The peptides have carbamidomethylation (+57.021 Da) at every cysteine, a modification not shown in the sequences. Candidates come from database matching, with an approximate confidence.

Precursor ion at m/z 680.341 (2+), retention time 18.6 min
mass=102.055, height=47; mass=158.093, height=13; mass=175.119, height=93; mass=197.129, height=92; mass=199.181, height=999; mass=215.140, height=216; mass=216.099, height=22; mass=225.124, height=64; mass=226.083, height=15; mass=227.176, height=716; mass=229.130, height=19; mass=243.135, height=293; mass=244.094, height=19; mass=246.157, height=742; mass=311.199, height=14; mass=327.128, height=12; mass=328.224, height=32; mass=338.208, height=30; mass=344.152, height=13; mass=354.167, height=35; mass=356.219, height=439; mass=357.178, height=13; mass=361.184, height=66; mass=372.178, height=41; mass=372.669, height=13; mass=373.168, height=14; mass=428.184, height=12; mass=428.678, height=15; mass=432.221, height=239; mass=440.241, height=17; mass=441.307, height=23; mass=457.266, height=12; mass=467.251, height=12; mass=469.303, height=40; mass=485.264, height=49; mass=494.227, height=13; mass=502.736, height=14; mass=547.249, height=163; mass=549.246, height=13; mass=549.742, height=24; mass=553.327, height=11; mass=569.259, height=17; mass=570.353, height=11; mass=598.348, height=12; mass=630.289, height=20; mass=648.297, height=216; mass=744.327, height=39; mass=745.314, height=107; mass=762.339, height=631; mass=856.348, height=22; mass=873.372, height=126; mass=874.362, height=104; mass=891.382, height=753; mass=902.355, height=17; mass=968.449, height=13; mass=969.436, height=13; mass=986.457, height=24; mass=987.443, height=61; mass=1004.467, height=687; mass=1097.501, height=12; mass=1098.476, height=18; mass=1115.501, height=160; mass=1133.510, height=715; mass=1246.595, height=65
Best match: LLELENTDADAR
How sure: almost certain, 99%
Chemical formula: C56H94N16O23 | Monoisotopic mass: 1358.6678 Da | Cleavages seen: 11 of 11 | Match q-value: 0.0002 | Source protein: DUF2802 domain-containing protein (VC_2058, Q9KQE2) | Location: 95-106 | Taxon: Vibrio cholerae
Marked peaks:
immonium E: 102.055
y(1)-NH3: 158.093
y(1): 175.119
a(2): 199.181
internal LE-CO: 215.140
internal NT: 216.099
internal LE-H2O: 225.124
internal EN-H2O: 226.083
b(2): 227.176
y(2)-NH3: 229.130
internal LE: 243.135
internal EN: 244.094
y(2): 246.157
a(3): 328.224
b(3)-H2O: 338.208
internal ELE-H2O: 354.167
b(3): 356.219
internal LEN: 357.178
y(3): 361.184
internal ELE: 372.178
y(7)-H2O++: 372.669
y(4): 432.221
a(4): 441.307
b(4): 469.303
internal LELE: 485.264
y(9)-NH3++: 494.227
y(9)++: 502.736
y(5): 547.249
a(5): 570.353
b(5): 598.348
y(6)-H2O: 630.289
y(6): 648.297
y(7)-H2O: 744.327
y(7)-NH3: 745.314
y(7): 762.339
y(8)-H2O: 873.372
y(8)-NH3: 874.362
y(8): 891.382
y(9)-H2O: 986.457
y(9)-NH3: 987.443
y(9): 1004.467
b(10)-NH3: 1097.501
y(10)-H2O: 1115.501
y(10): 1133.510
y(11): 1246.595

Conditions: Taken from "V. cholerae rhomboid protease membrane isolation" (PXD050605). Species sampled: Vibrio cholerae O1 biovar El Tor str. N16961. Recorded for this sample: strain: N16961; material: membrane fraction; fraction: gel band 10. The sample was digested using trypsin. Acquired on Orbitrap Fusion Lumos.